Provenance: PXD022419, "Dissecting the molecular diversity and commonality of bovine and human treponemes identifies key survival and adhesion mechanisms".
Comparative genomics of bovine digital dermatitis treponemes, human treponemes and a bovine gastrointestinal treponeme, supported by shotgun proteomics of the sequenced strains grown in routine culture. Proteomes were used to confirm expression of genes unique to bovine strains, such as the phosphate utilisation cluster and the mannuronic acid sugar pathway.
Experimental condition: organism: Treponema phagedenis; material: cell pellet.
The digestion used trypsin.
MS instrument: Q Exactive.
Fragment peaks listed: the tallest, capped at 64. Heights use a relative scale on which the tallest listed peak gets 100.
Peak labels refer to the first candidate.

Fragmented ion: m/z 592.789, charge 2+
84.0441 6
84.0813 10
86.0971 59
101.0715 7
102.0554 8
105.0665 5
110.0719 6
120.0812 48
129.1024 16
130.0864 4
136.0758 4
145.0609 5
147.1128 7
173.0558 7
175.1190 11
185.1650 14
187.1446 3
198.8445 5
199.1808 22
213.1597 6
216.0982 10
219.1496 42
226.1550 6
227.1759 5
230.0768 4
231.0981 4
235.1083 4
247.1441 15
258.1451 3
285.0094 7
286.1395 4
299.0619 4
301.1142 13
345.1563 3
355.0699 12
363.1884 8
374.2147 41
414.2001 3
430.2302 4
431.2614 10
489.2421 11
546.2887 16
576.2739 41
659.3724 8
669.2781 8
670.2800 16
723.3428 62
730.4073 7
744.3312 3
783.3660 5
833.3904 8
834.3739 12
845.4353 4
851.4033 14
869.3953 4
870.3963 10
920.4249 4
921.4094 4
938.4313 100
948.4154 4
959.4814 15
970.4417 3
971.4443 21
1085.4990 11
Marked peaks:
175.1190,y1 +R
374.2147,y4 +GAA
489.2421,y5 +D
576.2739,y6 +S
723.3428,y7 +F
851.4033,y8 +Q
938.4313,y9 +S
1085.4990,y10 +F
247.1441,b2 +VF
833.3904,y8-18
834.3739,y8-17
920.4249,y9-18
921.4094,b9-18
219.1496,a2
145.0609,internal DG-28
173.0558,internal DG
216.0982,internal SQ
235.1083,internal FS
84.0441,immonium Q-17
101.0715,immonium Q
120.0812,immonium F
Top candidate: VFSQFSDGAAR
Match probability: 99%
Competing matches: -
Calculated mass: 1183.5622 Da; Explained intensity: 55%; Protein match: Efflux ABC transporter, permease protein (FUT82_12180, A0A0B7GW77); Observed mass: 1183.563 Da; Order taken from the database: G8-A10